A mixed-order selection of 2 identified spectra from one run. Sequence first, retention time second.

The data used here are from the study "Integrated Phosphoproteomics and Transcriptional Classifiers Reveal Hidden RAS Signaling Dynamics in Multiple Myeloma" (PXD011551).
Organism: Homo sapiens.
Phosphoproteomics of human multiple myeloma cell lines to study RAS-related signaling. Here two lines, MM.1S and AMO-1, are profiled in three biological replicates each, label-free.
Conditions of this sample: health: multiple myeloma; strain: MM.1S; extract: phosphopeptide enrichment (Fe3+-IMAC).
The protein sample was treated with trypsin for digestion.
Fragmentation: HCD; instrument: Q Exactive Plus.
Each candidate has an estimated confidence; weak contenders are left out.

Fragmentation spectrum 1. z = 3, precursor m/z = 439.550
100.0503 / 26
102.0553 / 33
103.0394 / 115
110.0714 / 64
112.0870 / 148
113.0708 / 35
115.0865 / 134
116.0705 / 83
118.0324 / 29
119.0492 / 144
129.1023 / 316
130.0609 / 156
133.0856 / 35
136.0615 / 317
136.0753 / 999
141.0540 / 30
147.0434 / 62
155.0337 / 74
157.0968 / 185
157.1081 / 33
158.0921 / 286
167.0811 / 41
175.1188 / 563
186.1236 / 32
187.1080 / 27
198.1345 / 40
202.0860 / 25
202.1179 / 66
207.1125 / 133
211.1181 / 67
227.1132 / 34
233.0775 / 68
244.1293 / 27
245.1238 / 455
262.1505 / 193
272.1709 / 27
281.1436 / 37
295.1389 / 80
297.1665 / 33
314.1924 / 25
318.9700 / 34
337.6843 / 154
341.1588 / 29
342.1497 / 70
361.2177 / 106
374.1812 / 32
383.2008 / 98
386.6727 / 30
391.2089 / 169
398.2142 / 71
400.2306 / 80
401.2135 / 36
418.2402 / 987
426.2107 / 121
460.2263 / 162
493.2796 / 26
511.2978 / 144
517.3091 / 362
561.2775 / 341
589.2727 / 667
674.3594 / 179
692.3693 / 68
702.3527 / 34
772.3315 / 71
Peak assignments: 175.1188 y1 +R, 262.1505 y2 +S, 361.2177 y3 +V, 418.2402 y4 +G, 517.3091 y5 +V, 391.2089 b3 +YAR, 157.1081 y1-H2O, 158.0921 y1-NH3, 245.1238 y2-NH3, 400.2306 y4-H2O, 401.2135 y4-NH3, 374.1812 b3-NH3, 460.2263 b4-H3PO4, 589.2727 b5-H3PO4, 295.1389 b5-H3PO4(2+), 702.3527 b6-H3PO4, 207.1125 a2, 129.1023 int(VG-CO), 157.0968 int(VG), 187.1080 int(VS), 244.1293 int(GVS), 102.0553 imm. E, 112.0870 imm. R-NH3, 136.0753 imm. Y
Best hit: YARS(ph)EIVGVSR
Assignment confidence: firm
Eluted at 96.1 min

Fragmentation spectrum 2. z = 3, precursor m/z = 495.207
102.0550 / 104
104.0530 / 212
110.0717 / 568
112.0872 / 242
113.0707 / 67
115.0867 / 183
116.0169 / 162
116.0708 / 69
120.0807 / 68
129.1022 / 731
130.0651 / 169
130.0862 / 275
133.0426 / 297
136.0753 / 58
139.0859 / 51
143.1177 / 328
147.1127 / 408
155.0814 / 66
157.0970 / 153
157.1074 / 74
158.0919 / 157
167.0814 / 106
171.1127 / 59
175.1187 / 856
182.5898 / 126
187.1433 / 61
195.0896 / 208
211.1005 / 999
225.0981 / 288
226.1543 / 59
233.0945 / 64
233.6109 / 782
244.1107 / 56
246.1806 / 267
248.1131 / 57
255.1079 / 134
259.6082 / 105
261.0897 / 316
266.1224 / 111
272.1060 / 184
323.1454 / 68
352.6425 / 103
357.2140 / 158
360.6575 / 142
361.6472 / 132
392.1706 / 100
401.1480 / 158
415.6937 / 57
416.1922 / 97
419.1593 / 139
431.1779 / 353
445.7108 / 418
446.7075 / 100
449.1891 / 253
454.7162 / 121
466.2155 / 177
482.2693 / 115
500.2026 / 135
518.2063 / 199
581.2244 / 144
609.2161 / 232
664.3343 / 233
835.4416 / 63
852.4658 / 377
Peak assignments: 147.1127 y1 +K, 246.1806 y2 +V, 664.3343 y6, 195.0896 b2 +HG, 266.1224 b3 +A, 323.1454 b4 +G, 129.1022 y1-H2O, 130.0862 y1-NH3, 357.2140 y3-H2O, 248.1131 b3-H2O, 392.1706 b5-H3PO4, 449.1891 b6-H3PO4, 225.0981 b6-H3PO4(2+), 609.2161 b7-H3PO4, 419.1593 int(GTME), 102.0550 imm. E, 104.0530 imm. M, 110.0717 imm. H, 133.0426 imm. C(cam)
Best hit: HGAGS(ph)GC(cam)LGTMEVK
Assignment confidence: firm
Eluted at 96.6 min